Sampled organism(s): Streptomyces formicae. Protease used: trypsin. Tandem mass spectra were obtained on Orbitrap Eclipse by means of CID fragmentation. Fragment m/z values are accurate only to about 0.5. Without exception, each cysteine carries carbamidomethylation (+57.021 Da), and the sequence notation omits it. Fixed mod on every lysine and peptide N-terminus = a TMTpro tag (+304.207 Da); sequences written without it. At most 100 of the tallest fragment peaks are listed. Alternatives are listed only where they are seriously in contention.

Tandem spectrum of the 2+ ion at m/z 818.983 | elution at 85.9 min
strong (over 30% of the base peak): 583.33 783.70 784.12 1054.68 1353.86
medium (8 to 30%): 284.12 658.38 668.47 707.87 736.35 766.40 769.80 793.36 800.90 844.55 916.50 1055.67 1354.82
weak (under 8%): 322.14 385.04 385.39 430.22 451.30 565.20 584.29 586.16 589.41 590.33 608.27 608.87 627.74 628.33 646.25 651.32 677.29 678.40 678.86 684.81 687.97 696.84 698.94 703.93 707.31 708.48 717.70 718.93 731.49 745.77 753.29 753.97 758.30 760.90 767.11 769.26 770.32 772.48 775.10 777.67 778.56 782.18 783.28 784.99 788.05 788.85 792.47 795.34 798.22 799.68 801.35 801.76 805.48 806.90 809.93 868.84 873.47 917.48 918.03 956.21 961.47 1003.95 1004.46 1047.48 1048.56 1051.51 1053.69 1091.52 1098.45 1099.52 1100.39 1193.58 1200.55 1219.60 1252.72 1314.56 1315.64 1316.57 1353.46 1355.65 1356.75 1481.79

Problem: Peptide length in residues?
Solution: The peptide has 14 residues.

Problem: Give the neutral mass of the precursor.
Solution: 1635.951 Da; that is (m/z − 1.00728) times 2.

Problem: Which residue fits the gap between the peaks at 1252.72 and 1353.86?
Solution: The step is 101.14; threonine (T) has residue mass 101.05 and matches it.

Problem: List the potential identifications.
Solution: AGIGQLPIPTTPPA (0.99)

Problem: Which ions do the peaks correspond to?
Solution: 1054.68 b8; 1353.86 b11; 583.33 y6; 284.12 y3; 793.36 y8; 844.55 b6; 1354.82 b11 iso1; 1055.67 b8 iso1; 1252.72 b10; 584.29 y6 iso1; 565.20 y6-H2O; 1091.52 y11; 731.49 b5